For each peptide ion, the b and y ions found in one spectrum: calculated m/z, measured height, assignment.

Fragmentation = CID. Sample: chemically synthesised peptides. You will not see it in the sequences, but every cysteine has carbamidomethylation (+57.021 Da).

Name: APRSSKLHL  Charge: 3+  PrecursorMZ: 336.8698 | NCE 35
132.102 7 y1
269.161 2 y2
299.190 2 y5^2
325.198 8 b3
382.245 5 y3
412.230 2 b4
420.756 5 y7^2
439.254 100 b8^2
469.283 47 y8^2
499.262 1 b5

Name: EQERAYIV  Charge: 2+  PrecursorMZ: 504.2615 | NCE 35
231.170 30 y2
258.108 2 b2
375.711 2 y6^2
387.151 4 b3
389.180 9 b6^2
394.234 3 y3
445.722 100 b7^2
465.271 2 y4
543.252 2 b4
614.289 3 b5
621.372 3 y5
750.414 7 y6
777.353 27 b6
890.437 20 b7

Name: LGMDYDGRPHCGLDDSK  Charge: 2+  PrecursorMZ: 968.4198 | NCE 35
349.172 6 y3
417.180 3 b4
464.199 3 y4
580.244 2 b5
621.288 11 y11^2
634.304 6 y6
651.771 2 b11^2
678.802 2 y12^2
680.282 4 b12^2
695.271 17 b6
736.824 4 b13^2
760.333 28 y13^2
794.335 23 y7
817.847 7 y14^2
851.851 100 b15^2
883.367 3 y15^2
895.367 19 b16^2
908.393 31 b8
911.878 3 y16^2
931.394 3 y8
1005.446 1 b9
1028.447 20 y9
1142.505 21 b10
1184.548 1 y10
1241.569 54 y11
1302.535 4 b11
1356.596 4 y12
1359.557 2 b12
1472.641 6 b13
1519.659 2 y13
1587.668 16 b14
1702.695 16 b15

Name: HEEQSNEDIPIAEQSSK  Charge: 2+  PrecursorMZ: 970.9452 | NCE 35
321.177 2 y3
396.151 2 b3
449.235 4 y4
524.210 6 b4
541.723 1 b9^2
578.278 6 y5
608.806 1 y11^2
611.242 3 b5
649.315 21 y6
665.828 1 y12^2
682.310 1 b12^2
709.344 2 y13^2
725.285 7 b6
746.831 2 b13^2
762.399 3 y7
837.894 4 y15^2
854.328 11 b7
859.452 100 y8
897.892 2 b16^2
1082.438 72 b9
1087.563 12 y10
1179.491 1 b10
1216.606 5 y11
1292.575 15 b11
1330.649 6 y12
1363.612 7 b12
1417.681 11 y13
1492.655 9 b13
1545.739 6 y14
1620.714 5 b14
1674.782 15 y15
1707.746 1 b15
1794.778 2 b16
1803.824 3 y16

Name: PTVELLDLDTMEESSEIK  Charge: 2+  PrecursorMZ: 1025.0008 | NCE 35
389.239 2 y3
427.219 15 b4
476.271 8 y4
540.303 20 b5
563.304 14 y5
584.756 1 y10^2
653.387 20 b6
692.346 16 y6
755.353 4 y13^2
768.414 38 b7
821.389 27 y7
876.416 6 y15^2
881.498 21 b8
925.951 5 y16^2
952.429 25 y8
976.474 2 y17^2
996.525 34 b9
1053.477 41 y9
1097.573 9 b10
1168.504 87 y10
1228.613 6 b11
1281.588 53 y11
1357.656 6 b12
1396.615 100 y12
1486.698 8 b13
1509.699 46 y13
1573.730 5 b14
1622.783 16 y14
1660.762 2 b15
1751.826 10 y15
1789.805 3 b16
1850.894 3 y16
1902.889 3 b17

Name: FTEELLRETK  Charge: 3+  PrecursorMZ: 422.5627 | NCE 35
147.113 2 y1
248.160 15 y2
249.123 16 b2
323.698 2 y5^2
377.203 4 y3
378.166 2 b3
380.240 8 y6^2
444.761 8 y7^2
445.243 11 b7^2
507.209 3 b4
509.282 100 y8^2
509.764 67 b8^2
533.304 17 y4
559.806 63 y9^2
560.288 52 b9^2

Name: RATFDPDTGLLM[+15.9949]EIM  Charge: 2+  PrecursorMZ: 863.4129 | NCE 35
263.142 1 y2
392.185 2 y3
476.262 3 b4
539.220 5 y4
591.289 23 b5
594.306 2 b11^2
652.304 4 y5
667.824 4 b12^2
688.341 1 b6
732.345 46 b13^2
765.388 3 y6
788.887 100 b14^2
803.368 8 b7
822.410 4 y7
904.416 5 b8
923.458 4 y8
961.437 2 b9
1074.521 8 b10
1135.537 13 y10
1187.605 9 b11
1250.564 2 y11
1334.641 4 b12
1463.683 5 b13

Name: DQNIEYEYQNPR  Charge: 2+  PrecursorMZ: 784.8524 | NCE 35
244.093 11 b2
272.172 22 y2
358.136 19 b3
386.215 35 y3
471.220 26 b4
485.225 2 y7^2
514.273 22 y4
549.746 2 y8^2
600.262 19 b5
606.288 3 y9^2
663.310 8 y10^2
677.337 48 y5
727.339 6 y11^2
763.326 30 b6
806.379 40 y6
892.368 23 b7
969.442 64 y7
1055.432 16 b8
1098.485 100 y8
1183.490 26 b9
1211.569 11 y9
1297.533 25 b10
1325.612 13 y10
1394.586 4 b11

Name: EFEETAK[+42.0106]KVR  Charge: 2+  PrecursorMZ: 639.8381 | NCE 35
274.187 32 y2
277.118 12 b2
322.216 2 y5^2
372.740 18 y6^2
402.282 48 y3
406.161 11 b3
437.261 27 y7^2
501.783 70 y8^2
535.203 7 b4
552.782 3 b9^2
572.388 53 y4
575.317 80 y9^2
643.425 17 y5
707.288 7 b6
744.473 100 y6
873.515 69 y7
877.394 12 b7
1002.558 50 y8
1005.489 5 b8
1104.557 31 b9
1149.626 3 y9